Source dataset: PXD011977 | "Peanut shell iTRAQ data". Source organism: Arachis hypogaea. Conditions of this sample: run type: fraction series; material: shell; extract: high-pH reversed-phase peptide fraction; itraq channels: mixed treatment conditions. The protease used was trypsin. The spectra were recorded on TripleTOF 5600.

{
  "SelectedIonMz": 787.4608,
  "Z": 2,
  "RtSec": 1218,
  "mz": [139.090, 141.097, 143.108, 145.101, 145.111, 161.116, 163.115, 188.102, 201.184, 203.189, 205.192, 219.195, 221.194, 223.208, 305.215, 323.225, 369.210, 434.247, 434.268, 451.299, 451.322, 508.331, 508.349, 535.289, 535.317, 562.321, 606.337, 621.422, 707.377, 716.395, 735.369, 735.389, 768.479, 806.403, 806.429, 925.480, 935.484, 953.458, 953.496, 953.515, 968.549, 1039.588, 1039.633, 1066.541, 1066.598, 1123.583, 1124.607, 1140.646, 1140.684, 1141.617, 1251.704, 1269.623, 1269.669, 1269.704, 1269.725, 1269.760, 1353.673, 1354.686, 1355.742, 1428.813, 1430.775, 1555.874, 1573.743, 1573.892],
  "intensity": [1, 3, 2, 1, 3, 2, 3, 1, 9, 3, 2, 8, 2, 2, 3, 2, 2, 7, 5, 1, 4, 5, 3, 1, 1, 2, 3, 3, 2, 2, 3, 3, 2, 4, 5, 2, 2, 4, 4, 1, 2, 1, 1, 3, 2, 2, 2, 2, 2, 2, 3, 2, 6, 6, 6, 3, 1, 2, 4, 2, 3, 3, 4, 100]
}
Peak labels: {"451.32": "y1 +K[+304.2054]", "508.33": "y2 +G", "621.42": "y3 +L", "768.48": "y4 +F", "968.55": "y6 +EA", "1039.59": "y7 +A", "1140.65": "y8 +T", "434.25": "b1 +[+304.2054]-E", "606.34": "b3 +TA", "735.39": "b4 +E", "806.43": "b5 +A", "953.50": "b6 +F", "1123.58": "b8 +LG", "562.32": "y8-NH3++", "935.48": "b6-H2O", "1573.89": "prec"}
Proposed peptide: [+304.2054]-ETAEAFLGK[+304.2054]
Estimated confidence: firm, 99%
Elemental formula: C57[13C]14H116N16[15N]2O21 | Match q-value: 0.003 | Precursor neutral mass: 1572.907 Da